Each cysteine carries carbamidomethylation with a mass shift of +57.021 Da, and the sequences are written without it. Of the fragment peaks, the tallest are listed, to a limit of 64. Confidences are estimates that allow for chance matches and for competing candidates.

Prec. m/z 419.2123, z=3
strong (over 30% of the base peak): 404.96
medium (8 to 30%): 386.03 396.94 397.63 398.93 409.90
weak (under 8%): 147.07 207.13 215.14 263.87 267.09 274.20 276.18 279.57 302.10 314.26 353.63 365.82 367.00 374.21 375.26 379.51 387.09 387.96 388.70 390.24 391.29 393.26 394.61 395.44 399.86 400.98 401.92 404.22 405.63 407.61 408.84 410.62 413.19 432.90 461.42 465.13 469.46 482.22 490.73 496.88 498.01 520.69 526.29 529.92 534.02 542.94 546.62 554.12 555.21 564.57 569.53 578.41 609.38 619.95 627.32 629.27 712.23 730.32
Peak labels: {"y9^3+": 386.03, "y6^2+": 387.96, "y7^2+": 461.42, "b4": 482.22, "y4": 526.29, "y8^2+": 529.92, "b9^2+": 555.21, "y9^2+": 578.41, "y5": 627.32, "b5": 629.27}
ID: (+43.01)-GPHFFTLHEK, probability 0.40
Neutral mass: 1254.615 Da

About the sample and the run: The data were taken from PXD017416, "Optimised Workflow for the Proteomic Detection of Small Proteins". Sample species: Bacillus subtilis subsp. subtilis str. 168. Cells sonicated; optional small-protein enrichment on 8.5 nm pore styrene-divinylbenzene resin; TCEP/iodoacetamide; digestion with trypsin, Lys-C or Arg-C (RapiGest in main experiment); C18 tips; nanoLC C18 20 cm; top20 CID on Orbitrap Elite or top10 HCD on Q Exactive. Sample conditions: strain: 168 trp+; material: cells; extract: Lys-C digest; method: LTQ Orbitrap Elite, CID. Proteolysis was carried out with trypsin. MS/MS fragmentation: CID. Fragment tolerance: 0.5 m/z.